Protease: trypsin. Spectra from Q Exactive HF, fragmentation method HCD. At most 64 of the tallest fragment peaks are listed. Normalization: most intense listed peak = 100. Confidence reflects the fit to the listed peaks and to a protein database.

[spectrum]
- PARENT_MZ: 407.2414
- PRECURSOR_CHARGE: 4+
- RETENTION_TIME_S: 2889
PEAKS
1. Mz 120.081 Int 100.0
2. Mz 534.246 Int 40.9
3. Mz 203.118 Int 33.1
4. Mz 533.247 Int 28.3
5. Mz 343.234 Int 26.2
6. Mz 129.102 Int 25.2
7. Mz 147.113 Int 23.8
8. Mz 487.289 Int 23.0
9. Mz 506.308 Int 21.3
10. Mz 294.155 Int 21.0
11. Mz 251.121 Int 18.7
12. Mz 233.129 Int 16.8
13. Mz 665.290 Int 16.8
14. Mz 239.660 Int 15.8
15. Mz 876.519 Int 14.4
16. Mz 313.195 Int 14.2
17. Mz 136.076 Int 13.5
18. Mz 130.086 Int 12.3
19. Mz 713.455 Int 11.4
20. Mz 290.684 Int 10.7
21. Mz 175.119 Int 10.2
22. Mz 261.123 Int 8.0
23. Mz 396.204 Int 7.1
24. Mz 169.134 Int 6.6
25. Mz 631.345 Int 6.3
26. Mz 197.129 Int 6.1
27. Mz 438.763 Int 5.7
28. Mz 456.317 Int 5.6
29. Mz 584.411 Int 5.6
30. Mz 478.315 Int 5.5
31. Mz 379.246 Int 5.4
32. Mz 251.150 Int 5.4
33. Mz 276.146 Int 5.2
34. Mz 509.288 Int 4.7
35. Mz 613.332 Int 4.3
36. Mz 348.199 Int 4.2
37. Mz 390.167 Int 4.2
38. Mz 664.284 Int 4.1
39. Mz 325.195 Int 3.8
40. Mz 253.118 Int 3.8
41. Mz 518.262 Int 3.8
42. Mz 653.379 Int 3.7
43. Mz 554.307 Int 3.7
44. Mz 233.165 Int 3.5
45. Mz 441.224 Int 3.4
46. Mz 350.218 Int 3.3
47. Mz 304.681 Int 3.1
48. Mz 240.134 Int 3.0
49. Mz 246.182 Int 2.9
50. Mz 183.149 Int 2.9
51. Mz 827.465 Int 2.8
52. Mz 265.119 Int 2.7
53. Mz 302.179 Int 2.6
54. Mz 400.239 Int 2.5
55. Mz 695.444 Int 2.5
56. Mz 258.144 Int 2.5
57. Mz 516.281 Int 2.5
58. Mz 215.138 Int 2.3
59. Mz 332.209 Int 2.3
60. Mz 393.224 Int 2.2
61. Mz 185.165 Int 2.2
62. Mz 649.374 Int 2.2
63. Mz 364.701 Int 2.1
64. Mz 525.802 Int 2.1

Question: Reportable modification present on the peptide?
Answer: No modifications to list.

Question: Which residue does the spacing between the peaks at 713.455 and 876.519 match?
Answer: For a gap of 163.064, the match is tyrosine (Y), with residue mass 163.063.

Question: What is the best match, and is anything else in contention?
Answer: GVHLVFPYEKLPVK (secure, 99%)

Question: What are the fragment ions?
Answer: 120.081 = Imm-F | 343.234 = y(3) | 129.102 = a(2) | 147.113 = y(1) | 487.289 = y(8) 2+ | 506.308 = b(5) | 294.155 = b(3) | 233.129 = internal PY-CO | 876.519 = y(7) | 136.076 = Imm-Y | 130.086 = y(1)-NH3 | 713.455 = y(6) | 261.123 = internal PY | 169.134 = internal PV-CO | 631.345 = internal PYEKL | 197.129 = internal PV | 438.763 = y(7) 2+ | 456.317 = y(4) | 584.411 = y(5) | 478.315 = a(5) | 251.150 = internal HL | 276.146 = b(3)-H2O | 390.167 = internal PYE | 325.195 = y(8) 3+ | 518.262 = internal PYEK | 653.379 = b(6) | 350.218 = internal VHL | 240.134 = internal EK-H2O | 246.182 = y(2) | 695.444 = y(6)-H2O | 258.144 = internal EK

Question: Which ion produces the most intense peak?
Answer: The peak at m/z 120.081 comes from Imm-F, that is, the immonium ion of phenylalanine.